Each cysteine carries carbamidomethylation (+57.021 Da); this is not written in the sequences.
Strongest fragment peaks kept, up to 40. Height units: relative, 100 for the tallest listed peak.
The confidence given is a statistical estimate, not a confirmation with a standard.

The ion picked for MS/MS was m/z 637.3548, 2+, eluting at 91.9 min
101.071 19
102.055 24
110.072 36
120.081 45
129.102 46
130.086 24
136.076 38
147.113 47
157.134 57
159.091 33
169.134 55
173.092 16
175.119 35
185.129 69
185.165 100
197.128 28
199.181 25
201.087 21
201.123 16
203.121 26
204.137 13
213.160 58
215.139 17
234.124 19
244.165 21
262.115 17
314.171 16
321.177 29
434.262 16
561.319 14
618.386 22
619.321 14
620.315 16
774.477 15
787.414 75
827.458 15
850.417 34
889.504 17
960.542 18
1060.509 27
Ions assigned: y1 +K (147.113); y3 +SS (321.177); y4 +I (434.262); y6 +AL (618.386); y8 +GV (774.477); y9 +D (889.504); y10 +A (960.542); b2 +LA (185.129); b3 +E (314.171); y1-H2O (129.102); y1-NH3 (130.086); a2 (157.134); imm(E) (102.055)
Putative IDs:
#1 LAEADGVALISSK 99%
Molecular formula: C55H96N14O20 | Monoisotopic mass: 1272.6925 Da | Mass error: +2.0 ppm | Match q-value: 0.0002 | Source protein: Myosin motor domain-containing protein (hum-8, U4PBY2) | Position in protein: 1072-1084 | Measured neutral mass: 1272.695 Da | Residues whose order the peaks leave open: L1-A2, G6-V7, A8-L9

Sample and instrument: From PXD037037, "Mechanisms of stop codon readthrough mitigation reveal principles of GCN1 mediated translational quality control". Species listed for the study: Caenorhabditis elegans and Homo sapiens. Worm lysates were used for GFP-Trap or UV-crosslinked biotinylated-probe mRNA pull-down. Bound proteins were digested on-bead with the iST kit (trypsin) and measured label-free on a Q Exactive HF. Enzyme: trypsin. For these measurements the instrument was Q Exactive HF and fragmentation was done by HCD.